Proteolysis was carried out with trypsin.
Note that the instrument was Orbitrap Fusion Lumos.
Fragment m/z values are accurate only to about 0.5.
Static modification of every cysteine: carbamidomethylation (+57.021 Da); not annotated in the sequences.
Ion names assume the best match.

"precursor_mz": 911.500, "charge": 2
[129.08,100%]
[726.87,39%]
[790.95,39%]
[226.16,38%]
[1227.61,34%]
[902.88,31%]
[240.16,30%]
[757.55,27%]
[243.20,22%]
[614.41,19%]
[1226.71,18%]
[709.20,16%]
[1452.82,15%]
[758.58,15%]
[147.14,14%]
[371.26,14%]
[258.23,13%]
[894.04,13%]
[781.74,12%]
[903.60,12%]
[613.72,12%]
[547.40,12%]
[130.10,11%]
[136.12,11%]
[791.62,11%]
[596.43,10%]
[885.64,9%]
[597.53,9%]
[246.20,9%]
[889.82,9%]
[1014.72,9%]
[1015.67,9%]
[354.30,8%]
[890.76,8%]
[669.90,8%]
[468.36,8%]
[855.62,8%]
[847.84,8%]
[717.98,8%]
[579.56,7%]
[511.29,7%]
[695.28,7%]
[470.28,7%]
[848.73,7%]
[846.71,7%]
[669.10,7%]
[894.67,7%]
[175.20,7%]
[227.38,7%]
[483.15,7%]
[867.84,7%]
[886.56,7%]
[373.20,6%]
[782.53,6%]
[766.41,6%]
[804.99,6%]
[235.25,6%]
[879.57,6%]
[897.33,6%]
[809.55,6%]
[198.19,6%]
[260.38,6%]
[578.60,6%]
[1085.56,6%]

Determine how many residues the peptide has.
Length: 16 residues.

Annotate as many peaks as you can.
147.14: y1, 260.38: y2, 547.40: y5, 757.55: y7, 885.64: y8, 1014.72: y9, 1226.71: y11, 726.87: y13++, 243.20: b2, 371.26: b3, 468.36: b4, 596.43: b5, 129.08: y1-H2O, 669.10: y12-H2O++, 354.30: b3-NH3, 902.88: p-H2O++, 758.58: y7 isotope, 886.56: y8 isotope

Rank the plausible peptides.
IEKPQPDEKPLGETLK
Chance of being right: 0.99
Lower-ranked matches: none

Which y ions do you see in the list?
y1, y2, y5, y7, y8, y9, y11 and y13.

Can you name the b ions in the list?
b2, b3, b4 and b5.